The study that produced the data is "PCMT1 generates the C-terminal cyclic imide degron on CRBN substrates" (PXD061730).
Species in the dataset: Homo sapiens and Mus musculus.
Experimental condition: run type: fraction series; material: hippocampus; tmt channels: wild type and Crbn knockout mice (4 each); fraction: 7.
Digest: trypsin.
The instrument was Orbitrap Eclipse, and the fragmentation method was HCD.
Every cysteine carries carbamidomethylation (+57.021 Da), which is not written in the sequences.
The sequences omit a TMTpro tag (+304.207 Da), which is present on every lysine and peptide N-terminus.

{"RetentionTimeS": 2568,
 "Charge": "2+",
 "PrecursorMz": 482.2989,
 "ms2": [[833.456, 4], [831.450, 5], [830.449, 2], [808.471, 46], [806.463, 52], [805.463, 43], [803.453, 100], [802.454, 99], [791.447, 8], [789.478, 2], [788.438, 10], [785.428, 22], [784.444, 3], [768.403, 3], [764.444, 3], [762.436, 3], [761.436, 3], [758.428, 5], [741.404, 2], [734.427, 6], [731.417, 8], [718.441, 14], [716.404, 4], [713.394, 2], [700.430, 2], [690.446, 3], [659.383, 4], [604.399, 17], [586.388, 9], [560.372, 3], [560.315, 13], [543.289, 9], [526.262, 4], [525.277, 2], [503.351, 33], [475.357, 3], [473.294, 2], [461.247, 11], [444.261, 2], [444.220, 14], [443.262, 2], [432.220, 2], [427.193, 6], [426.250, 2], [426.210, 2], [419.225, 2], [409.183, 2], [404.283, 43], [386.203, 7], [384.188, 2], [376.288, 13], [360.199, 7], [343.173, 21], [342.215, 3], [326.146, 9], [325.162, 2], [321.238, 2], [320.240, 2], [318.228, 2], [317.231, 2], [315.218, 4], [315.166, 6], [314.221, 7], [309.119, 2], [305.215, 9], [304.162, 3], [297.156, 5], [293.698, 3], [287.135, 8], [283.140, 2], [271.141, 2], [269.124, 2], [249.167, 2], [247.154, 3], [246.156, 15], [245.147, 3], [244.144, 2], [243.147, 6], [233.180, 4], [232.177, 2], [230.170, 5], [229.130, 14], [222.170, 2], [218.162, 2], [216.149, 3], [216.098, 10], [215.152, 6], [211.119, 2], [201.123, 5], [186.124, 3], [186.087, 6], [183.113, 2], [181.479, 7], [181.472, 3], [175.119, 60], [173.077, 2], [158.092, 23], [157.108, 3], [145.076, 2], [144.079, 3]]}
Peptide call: VLSGGAR
Reliability: 60%
Runners-up: anything else, 40%
Peak assignments:
| m/z | ion |
|---|---|
| 175.119 | y1 +R |
| 246.156 | y2 +A |
| 360.199 | y4 +GG |
| 560.315 | y6 +LS |
| 404.283 | b1 +V |
| 604.399 | b3 +LS |
| 718.441 | b5 +GG |
| 789.478 | b6 +A |
| 157.108 | y1-H2O |
| 158.092 | y1-NH3 |
| 229.130 | y2-NH3 |
| 343.173 | y4-NH3 |
| 543.289 | y6-NH3 |
| 586.388 | b3-H2O |
| 700.430 | b5-H2O |
| 376.288 | a1 |
| 690.446 | a5 |
| 473.294 | prec-H2O++ |
| 186.087 | int GGA |
| 315.166 | int LSGG |
| 305.215 | intact tag |